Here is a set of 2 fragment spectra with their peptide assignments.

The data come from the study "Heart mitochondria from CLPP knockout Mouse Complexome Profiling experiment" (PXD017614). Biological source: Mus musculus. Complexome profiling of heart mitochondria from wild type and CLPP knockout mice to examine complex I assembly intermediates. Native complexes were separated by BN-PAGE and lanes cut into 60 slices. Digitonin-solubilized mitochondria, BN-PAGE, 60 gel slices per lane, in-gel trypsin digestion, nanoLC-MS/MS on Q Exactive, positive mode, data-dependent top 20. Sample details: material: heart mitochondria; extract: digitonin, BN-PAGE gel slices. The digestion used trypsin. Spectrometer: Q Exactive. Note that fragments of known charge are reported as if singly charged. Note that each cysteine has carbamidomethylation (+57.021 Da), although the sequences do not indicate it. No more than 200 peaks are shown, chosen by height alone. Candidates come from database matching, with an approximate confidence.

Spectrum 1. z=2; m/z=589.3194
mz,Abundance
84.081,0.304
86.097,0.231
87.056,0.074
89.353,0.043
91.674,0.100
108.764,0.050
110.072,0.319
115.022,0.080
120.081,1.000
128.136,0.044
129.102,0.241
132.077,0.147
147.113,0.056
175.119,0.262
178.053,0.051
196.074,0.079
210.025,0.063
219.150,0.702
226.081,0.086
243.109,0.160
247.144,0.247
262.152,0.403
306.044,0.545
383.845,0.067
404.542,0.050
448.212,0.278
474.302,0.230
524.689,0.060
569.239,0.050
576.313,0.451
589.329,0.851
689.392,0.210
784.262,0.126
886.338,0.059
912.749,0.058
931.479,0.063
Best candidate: FVNQLKGESR
ID confidence: firm
Other possibilities: none
Calculated mass: 1176.6251 Da
Order taken from the database: F1-V2, N3-Q4, G7-E8
Peak assignments:
imm(K-NH3) 84.081
imm(L/I) 86.097
imm(N) 87.056
imm(F) 120.081
y1 175.119
a2 219.150
int NQ 243.109
b2 247.144
y2 262.152
y4 448.212
y5 576.313
y6 689.392
y8 931.479

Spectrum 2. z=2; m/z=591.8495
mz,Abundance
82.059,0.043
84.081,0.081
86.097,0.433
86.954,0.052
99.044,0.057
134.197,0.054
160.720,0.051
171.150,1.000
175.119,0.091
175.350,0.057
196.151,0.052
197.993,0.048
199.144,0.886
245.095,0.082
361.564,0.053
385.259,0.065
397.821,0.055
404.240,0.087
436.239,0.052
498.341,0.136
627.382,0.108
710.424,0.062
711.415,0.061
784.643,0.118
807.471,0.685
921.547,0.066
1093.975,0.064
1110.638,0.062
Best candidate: VVLPM[Oxidation]ELPIR
ID confidence: firm
Other possibilities: none
Calculated mass: 1181.6842 Da
Order taken from the database: P4-M5, P8-I9
Peak assignments:
imm(L/I) 86.097
a2 171.150
y1 175.119
b2 199.144
int PM[Oxidation] 245.095
y3 385.259
y7-CH4SO 2+ 404.240
y7 2+ 436.239
y4 498.341
y5 627.382
y6-CH4SO 710.424
y7-CH4SO 807.471